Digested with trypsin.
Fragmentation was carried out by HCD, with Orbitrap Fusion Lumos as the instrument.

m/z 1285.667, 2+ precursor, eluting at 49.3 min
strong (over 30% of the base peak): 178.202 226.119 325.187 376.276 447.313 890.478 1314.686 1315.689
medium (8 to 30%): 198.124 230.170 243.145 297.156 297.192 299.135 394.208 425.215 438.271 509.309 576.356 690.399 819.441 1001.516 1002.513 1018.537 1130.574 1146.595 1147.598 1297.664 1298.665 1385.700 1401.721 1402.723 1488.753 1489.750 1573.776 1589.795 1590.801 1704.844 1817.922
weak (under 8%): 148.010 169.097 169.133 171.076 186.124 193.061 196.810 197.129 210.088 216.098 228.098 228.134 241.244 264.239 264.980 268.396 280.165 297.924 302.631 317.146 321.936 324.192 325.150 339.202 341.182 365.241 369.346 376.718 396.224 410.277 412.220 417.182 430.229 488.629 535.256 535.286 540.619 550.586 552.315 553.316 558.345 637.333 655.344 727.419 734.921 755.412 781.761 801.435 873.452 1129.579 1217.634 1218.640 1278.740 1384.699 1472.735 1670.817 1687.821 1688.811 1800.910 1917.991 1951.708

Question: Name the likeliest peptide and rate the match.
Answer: LGSTAPQVLNTSSPAQQAENEAK(tmt)
Probability: 0.99

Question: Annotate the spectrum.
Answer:
230.170  cleaved tag
297.156  APQ internal
317.146  GSTA internal
325.187  PQV internal
341.182  b4-18
376.276  y1
396.224  APQV internal
412.220  b5-18
425.215  PAQQ internal
430.229  b5
438.271  PQVL internal
447.313  y2
552.315  PQVLN internal
558.345  y3-18
576.356  y3
637.333  b7-18
655.344  b7
690.399  y4
801.435  y5-18
819.441  y5
873.452  y6-17
890.478  y6
1001.516  y7-17
1018.537  y7
1129.579  y8-17
1130.574  y8-17 iso1
1146.595  y8
1147.598  y8 iso1
1217.634  y9
1218.640  y9 iso1
1297.664  y10-17
1298.665  y10-17 iso1
1314.686  y10
1315.689  y10 iso1
1384.699  y11-17
1385.700  y11-17 iso1
1401.721  y11
1488.753  y12
1589.795  y13

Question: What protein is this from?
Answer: NSFL1 cofactor p47 (Nsfl1c, Q9CZ44), residues 260 to 282.

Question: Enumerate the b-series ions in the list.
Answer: b5 and b7.

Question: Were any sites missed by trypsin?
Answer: None present.